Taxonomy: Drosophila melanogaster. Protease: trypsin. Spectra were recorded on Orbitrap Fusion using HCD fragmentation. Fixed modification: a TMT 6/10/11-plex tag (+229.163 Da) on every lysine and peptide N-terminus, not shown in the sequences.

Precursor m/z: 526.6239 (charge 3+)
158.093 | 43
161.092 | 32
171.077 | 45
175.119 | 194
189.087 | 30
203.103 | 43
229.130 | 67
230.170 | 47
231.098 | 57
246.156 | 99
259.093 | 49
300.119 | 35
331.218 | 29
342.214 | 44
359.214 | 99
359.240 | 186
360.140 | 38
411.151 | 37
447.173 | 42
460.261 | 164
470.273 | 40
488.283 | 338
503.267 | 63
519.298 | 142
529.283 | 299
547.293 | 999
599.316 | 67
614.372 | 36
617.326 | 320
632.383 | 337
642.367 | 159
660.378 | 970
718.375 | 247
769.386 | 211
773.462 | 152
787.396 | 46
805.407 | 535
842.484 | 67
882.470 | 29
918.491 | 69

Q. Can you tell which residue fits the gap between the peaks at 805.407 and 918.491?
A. The separation is 113.084, consistent with leucine or isoleucine (L/I) at residue mass 113.084.

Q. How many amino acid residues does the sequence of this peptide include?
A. 12 residues long.

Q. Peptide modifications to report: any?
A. No, none to report.

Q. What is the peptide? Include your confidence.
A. ETSLLSTEELAR
ID confidence: 99%

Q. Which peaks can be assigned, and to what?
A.
* 158.093 = y_1-NH3+
* 161.092 = int TS-CO
* 171.077 = int TS-H2O
* 175.119 = y_1+
* 189.087 = int TS
* 203.103 = int TE-CO
* 229.130 = y_2-NH3+
* 230.170 = intact tag
* 231.098 = int TE
* 246.156 = y_2+
* 259.093 = int EE
* 331.218 = a_1+
* 342.214 = y_3-NH3+
* 359.214 = b_1+
* 359.240 = y_3+
* 360.140 = int TEE
* 447.173 = int STEE
* 460.261 = b_2+
* 470.273 = y_4-H2O+
* 488.283 = y_4+
* 519.298 = a_3+
* 529.283 = b_3-H2O+
* 547.293 = b_3+
* 599.316 = y_5-H2O+
* 617.326 = y_5+
* 632.383 = a_4+
* 642.367 = b_4-H2O+
* 660.378 = b_4+
* 718.375 = y_6+
* 773.462 = b_5+
* 787.396 = y_7-H2O+
* 805.407 = y_7+
* 842.484 = b_6-H2O+
* 918.491 = y_8+